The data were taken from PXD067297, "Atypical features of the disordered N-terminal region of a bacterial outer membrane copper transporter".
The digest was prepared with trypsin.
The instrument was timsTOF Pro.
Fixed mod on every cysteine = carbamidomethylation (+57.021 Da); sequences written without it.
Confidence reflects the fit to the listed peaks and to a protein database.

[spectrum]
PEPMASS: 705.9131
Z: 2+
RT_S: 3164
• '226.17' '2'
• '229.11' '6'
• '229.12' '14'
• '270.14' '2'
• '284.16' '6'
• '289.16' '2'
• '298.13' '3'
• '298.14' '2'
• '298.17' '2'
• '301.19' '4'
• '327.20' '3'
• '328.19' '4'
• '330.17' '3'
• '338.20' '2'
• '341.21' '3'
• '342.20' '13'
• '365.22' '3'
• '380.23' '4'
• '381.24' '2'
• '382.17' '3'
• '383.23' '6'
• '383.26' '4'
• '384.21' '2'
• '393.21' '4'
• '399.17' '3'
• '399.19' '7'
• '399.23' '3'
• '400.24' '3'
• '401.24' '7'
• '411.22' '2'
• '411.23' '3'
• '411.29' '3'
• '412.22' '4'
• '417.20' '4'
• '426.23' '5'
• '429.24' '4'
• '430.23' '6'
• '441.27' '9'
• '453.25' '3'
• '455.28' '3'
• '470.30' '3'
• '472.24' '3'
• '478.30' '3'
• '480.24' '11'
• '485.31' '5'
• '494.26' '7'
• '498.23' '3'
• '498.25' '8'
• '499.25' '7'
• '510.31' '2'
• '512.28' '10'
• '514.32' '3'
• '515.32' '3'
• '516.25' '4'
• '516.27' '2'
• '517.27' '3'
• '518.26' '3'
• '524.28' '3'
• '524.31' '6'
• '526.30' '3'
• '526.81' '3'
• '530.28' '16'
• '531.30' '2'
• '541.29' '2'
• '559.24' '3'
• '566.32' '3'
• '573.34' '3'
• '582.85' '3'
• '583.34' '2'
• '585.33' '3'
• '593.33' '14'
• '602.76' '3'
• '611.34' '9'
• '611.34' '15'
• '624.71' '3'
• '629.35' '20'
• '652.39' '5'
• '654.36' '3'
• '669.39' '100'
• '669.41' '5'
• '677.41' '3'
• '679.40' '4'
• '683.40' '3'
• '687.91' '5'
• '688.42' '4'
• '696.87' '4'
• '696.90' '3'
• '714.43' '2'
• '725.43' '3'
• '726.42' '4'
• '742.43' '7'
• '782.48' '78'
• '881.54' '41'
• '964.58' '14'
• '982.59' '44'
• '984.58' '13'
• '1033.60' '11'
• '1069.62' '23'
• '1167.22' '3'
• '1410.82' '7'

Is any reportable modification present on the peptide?
Modifications to report: none.

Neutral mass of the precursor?
1409.812 Da, from (m/z − 1.00728) × 2.

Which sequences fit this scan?
LDLSTVLPSLAGPK [0.99]

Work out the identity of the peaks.
y_7 at 669.39; y_8 at 782.48; y_10 at 982.59; y_9 at 881.54; y_11 at 1069.62; b_6 at 629.35; b_5 at 530.28; y_10-H2O at 964.58; b_2 at 229.12; b_3 at 342.20; b_5-H2O at 512.28; b_6-H2O at 611.34; y_9 2+ at 441.27; prec at 1410.82; a_4 at 401.24; b_7 at 742.43; y_3-NH3 at 284.16; y_8-NH3 2+ at 383.23; y_5 at 485.31; internal DLST at 417.20; y_3 at 301.19; b_4 at 429.24; prec-H2O 2+ at 696.90; y_11-H2O 2+ at 526.30; y_12-H2O 2+ at 582.85; b_4-H2O at 411.23; y_12-NH3 2+ at 583.34; internal LPS at 298.17

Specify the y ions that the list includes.
y3, y5, y7, y8, y9, y10 and y11.

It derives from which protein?
Aconitate hydratase (acnA, A0A0H3CE29), residues 368 to 381.

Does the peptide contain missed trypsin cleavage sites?
It has none.